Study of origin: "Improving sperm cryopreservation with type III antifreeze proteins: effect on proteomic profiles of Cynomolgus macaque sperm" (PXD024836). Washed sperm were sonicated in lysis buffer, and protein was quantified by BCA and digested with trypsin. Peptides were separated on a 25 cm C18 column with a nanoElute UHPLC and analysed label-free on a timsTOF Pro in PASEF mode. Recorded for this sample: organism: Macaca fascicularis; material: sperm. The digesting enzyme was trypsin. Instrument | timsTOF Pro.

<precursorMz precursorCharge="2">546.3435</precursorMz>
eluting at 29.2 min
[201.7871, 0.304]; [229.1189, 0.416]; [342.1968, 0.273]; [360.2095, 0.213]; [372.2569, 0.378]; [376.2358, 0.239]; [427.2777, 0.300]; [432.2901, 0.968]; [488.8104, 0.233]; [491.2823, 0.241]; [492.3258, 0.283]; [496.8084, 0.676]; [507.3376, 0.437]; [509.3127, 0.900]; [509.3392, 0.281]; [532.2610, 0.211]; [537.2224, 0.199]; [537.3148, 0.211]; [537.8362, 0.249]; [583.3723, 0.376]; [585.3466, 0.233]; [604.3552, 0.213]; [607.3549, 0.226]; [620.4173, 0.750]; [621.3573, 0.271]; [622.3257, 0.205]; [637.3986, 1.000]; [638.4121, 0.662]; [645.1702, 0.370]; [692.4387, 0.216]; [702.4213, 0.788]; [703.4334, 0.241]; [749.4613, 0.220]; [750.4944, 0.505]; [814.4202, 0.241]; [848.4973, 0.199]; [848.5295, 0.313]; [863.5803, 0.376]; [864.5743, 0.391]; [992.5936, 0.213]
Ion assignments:
y5	637.40
y7^2	432.29
y4	509.31
b6-18	702.42
y8^2	496.81
y6	750.49
internal-LKHK	507.34
b2	229.12
y3	372.26
b5	583.37
y7	863.58
b7	848.53
internal-LLKH	492.33
b3	342.20
precursor-17^2	537.84
Proposed sequence: VELLKHKPK, probability 0.99
Modifications: none; Mass error: -12.6 ppm; Explained intensity: 53%; Bond coverage: 7 of 8; Neutral mass: 1090.672 Da; Cleavage: one end was not made by the enzyme; Order taken from the database: P8-K9